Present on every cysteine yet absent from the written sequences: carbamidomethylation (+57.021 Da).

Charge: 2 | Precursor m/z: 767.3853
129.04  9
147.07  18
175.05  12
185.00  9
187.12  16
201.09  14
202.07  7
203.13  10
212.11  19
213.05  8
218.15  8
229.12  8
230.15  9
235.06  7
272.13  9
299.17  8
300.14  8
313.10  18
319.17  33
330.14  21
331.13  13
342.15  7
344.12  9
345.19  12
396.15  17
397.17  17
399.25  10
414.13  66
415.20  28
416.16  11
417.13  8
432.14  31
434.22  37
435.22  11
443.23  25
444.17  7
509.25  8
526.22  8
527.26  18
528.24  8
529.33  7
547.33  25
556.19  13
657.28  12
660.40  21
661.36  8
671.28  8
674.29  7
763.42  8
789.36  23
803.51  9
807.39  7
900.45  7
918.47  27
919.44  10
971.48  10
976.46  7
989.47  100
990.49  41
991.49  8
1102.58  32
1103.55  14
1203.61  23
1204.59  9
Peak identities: 147.07 = y1 +K, 218.15 = y2 +A, 319.17 = y3 +T, 434.22 = y4 +D, 547.33 = y5 +L, 660.40 = y6 +L, 789.36 = y7 +E, 918.47 = y8 +E, 989.47 = y9 +A, 1102.58 = y10 +I, 1203.61 = y11 +T, 203.13 = b2 +DS, 331.13 = b3 +Q, 432.14 = b4 +T, 129.04 = y1-H2O, 201.09 = y2-NH3, 900.45 = y8-H2O, 971.48 = y9-H2O, 185.00 = b2-H2O, 313.10 = b3-H2O, 414.13 = b4-H2O, 527.26 = b5-H2O, 175.05 = a2, 435.22 = y4 iso1, 661.36 = y6 iso1, 919.44 = y8 iso1, 990.49 = y9 iso1, 1103.55 = y10 iso1, 1204.59 = y11 iso1
Match: DSQTIAEELLDTAK (99%)
Molecular formula: C64H108N16O27; Calculated mass: 1532.7570 Da; Precursor mass error: -0.6 ppm; Explained intensity: 63%; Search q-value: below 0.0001; Protein match: Protein serine/threonine phosphatases (Tery_3297, Q10ZB9); Organism: Trichodesmium erythraeum; Order taken from the database: D1-S2

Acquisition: In terms of species, the sample is from Trichodesmium erythraeum IMS101. The sample: strain: IMS101. Proteolysis was carried out with trypsin. Recorded on Orbitrap Fusion. Fragment tolerance: 0.5 m/z.